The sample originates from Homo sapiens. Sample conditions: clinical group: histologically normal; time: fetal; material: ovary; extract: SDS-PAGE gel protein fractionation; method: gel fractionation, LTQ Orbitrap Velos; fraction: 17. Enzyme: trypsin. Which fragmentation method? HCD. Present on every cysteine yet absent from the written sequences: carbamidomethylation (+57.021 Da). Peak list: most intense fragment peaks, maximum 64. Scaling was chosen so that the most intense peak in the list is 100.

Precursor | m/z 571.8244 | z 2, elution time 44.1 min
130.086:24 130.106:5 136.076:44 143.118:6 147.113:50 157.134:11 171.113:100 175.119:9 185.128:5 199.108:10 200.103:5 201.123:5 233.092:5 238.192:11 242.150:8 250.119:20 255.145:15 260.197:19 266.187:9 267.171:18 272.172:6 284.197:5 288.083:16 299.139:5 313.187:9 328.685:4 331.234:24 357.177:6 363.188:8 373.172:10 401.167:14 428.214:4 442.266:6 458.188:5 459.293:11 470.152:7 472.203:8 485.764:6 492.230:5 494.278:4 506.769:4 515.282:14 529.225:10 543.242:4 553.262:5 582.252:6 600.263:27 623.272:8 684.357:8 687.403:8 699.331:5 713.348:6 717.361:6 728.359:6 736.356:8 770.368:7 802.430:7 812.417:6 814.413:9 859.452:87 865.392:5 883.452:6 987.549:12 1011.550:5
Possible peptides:
1. (+42.01)-LKGDDLQAIK (very high)
Mods: acetylation on the N-terminus
Mass error: -0.0 ppm
Cleavages seen: 8 of 9
Order taken from the database: D5-L6
Interpreted peaks:
  130.086 y1-NH3
  147.113 y1
  260.197 y2
  266.187 b2-H2O
  267.171 b2-NH3
  284.197 b2
  288.083 internal GDD
  313.187 internal LQA
  331.234 y3
  357.177 internal DLQ
  401.167 internal GDDL
  428.214 internal DLQA
  442.266 y4-NH3
  459.293 y4
  472.203 internal DDLQ
  485.764 y9-NH3^2+
  494.278 y9^2+
  553.262 b5-H2O
  684.357 b6
  687.403 y6
  802.430 y7
  812.417 b7
  859.452 y8
  883.452 b8
  987.549 y9